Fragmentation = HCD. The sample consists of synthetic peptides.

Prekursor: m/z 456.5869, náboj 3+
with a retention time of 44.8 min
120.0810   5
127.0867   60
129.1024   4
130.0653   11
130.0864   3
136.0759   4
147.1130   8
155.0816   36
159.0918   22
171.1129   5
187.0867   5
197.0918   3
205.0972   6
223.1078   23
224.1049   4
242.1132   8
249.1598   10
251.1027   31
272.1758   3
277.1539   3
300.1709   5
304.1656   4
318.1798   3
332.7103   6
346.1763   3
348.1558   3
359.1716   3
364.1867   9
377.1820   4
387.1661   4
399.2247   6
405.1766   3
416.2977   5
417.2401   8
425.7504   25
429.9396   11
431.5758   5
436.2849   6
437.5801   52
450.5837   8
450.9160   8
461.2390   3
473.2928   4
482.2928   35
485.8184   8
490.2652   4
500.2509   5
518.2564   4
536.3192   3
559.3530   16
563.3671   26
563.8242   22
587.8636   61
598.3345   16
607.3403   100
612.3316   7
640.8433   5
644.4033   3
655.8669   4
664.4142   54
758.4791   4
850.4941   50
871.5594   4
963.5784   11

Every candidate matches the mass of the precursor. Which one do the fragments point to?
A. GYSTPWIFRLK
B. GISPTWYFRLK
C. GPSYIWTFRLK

C (GPSYIWTFRLK). Matched b and y ions: 4 for A, 5 for B and 16 for C.

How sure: confident
Peak labels:
607.3403,y9++
127.0867,a2
664.4142,y5
437.5801,y10+++
850.4941,y6
155.0816,b2
482.2928,y7++
251.1027,int. SY
563.3671,y4
425.7504,y6++
223.1078,int. SY-CO
563.8242,y8++
159.0918,imm W
598.3345,y9-H2O++
963.5784,y7
249.1598,int. YI-CO
364.1867,int. SYI
450.9160,prec-NH3+++
450.5837,prec-H2O+++
242.1132,b3
417.2401,y6-NH3++
147.1130,y1
332.7103,y5++
416.2977,y3
120.0810,imm F
300.1709,int. IW
500.2509,b5-H2O
129.1024,y1-H2O
136.0759,imm Y
490.2652,a5
377.1820,a4
224.1049,b3-H2O
655.8669,y10++
387.1661,b4-H2O
518.2564,b5
130.0864,y1-NH3
348.1558,int. PSY
346.1763,int. SYI-H2O
277.1539,int. YI
405.1766,b4
272.1758,int. IW-CO
461.2390,int. PSYI